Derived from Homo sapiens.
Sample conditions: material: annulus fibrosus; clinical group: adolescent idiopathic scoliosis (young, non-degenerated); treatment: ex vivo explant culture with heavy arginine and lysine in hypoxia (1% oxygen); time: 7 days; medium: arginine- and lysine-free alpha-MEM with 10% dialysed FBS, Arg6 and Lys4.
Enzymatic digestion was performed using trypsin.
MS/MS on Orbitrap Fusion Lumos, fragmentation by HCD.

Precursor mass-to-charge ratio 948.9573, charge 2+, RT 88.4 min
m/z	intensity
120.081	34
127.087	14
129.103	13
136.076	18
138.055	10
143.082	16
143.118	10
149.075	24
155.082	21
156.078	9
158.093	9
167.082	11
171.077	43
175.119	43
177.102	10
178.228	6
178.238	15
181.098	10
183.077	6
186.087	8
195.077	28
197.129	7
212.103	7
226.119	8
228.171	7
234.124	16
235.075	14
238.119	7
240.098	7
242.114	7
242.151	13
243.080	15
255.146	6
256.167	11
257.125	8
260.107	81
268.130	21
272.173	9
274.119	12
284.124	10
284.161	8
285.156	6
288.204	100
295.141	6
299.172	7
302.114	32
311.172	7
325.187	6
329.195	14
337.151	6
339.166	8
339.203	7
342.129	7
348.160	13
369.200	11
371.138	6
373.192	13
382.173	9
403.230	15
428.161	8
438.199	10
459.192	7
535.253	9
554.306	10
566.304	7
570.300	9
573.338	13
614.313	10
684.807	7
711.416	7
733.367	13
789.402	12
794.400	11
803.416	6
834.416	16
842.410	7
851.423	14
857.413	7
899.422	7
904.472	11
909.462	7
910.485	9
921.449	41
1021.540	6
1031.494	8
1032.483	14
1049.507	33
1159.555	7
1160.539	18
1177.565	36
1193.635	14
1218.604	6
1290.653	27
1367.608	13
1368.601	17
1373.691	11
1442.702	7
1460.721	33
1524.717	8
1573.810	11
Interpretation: MQISM(ox)LQQSTC(cam)GLDLR
Est. probability: 99%
PTMs: oxidation on M5 and carbamidomethylation on C11
Elemental formula: C76H133N23O27S3
Mass error: +5.1 ppm
Share of listed intensity explained: 40%
Bond coverage: 12 of 15
Organism: Homo sapiens
Measured neutral mass: 1895.900 Da
Fragment ions:
y2: 288.204
b2: 260.107
y1: 175.119
y8: 921.449
y10: 1177.565
y13-CH4SO: 1460.721
y9: 1049.507
y11: 1290.653
y10-NH3: 1160.539
y7: 834.416
y3: 403.230
b2-NH3: 243.080
y9-NH3: 1032.483
b3: 373.192
y6: 733.367
int ISM(ox): 348.160
y5: 573.338
y14-CH4SO: 1573.810
y12-CH4SO: 1373.691
y1-NH3: 158.093
y13: 1524.717
y9-H2O: 1031.494
y10-H2O: 1159.555